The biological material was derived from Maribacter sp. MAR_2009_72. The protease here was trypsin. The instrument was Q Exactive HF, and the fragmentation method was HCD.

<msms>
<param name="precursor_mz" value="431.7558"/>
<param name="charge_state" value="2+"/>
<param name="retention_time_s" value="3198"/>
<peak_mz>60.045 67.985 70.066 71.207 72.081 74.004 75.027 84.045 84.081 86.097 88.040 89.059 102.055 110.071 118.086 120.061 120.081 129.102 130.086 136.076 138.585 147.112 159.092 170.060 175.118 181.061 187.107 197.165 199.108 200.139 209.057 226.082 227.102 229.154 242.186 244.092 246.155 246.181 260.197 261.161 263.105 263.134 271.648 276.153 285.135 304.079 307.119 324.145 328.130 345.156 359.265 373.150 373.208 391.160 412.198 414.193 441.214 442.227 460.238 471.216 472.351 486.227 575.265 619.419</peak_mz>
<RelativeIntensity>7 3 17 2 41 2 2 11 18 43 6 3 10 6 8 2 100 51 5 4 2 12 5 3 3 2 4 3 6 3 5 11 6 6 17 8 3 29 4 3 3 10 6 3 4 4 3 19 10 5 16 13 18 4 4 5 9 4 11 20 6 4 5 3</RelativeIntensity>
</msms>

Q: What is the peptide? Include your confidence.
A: ENFLLKV
Est. probability: 95%

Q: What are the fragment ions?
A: 120.08 [imm. F], 86.10 [imm. L/I], 72.08 [imm. V], 246.18 [y2], 84.08 [imm. K-NH3], 242.19 [internal LK], 359.27 [y3], 373.15 [b3-H2O], 84.05 [imm. E-H2O], 226.08 [b2-H2O], 102.06 [a1], 118.09 [y1], 244.09 [b2], 229.15 [y2-NH3], 472.35 [y4], 391.16 [b3], 261.16 [internal FL], 619.42 [y5]
Likely also present: WHFVFDSPEK [z=3] - 147.11 [y1], 276.15 [y2], 324.15 [b2], 373.21 [y3], 460.24 [y4], 471.22 [b3], 575.27 [y5]